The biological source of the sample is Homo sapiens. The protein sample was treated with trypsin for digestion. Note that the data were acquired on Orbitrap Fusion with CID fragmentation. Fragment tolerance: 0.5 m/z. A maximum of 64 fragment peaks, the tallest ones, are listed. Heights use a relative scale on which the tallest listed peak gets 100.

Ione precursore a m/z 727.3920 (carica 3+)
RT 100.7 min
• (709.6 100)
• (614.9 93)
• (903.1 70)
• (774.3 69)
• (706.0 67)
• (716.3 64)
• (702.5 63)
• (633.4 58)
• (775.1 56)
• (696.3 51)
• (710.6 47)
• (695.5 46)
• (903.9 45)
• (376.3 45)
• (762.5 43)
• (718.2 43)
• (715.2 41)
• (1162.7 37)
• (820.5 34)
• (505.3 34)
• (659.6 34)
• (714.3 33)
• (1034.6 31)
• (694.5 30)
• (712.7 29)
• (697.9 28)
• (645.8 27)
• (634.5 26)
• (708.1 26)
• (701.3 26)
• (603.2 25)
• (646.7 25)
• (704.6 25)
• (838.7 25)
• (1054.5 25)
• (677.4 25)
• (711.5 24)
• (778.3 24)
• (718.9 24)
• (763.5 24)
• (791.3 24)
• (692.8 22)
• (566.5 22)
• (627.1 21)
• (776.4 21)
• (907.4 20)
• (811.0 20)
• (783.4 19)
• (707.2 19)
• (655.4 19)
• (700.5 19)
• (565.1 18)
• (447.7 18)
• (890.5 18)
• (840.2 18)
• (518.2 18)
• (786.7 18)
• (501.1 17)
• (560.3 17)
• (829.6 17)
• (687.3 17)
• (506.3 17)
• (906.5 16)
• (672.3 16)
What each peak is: 376.3 [y1+ +K[+229.1629]], 505.3 [y2+ +E], 633.4 [y3+ +Q], 762.5 [y4+ +E], 890.5 [y5+ +Q], 655.4 [b4+], 1034.6 [b7+ +SYE], 1162.7 [b8+ +Q], 645.8 [b9++ +Q], 774.3 [b11++ +QE], 838.7 [b12++ +Q], 903.1 [b13++ +E], 829.6 [b12-H2O++], 634.5 [y3+ isotope]
Likeliest peptide: [+229.1629]-LLAQSYEQQQEQEK[+229.1629]
Confidence: confident
Modified residues: a TMT 6/10/11-plex tag on the N-terminus and a TMT 6/10/11-plex tag on K14
Chemical formula: C89[13C]8H156N22[15N]2O32
Monoisotopic mass: 2179.1527 Da
Backbone bonds with an ion: 8 of 13
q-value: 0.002
Protein: Angiomotin-like protein 2 (AMOTL2, Q9Y2J4)
Location: 423-436
Protein's organism: Homo sapiens
Neutral mass: 2179.154 Da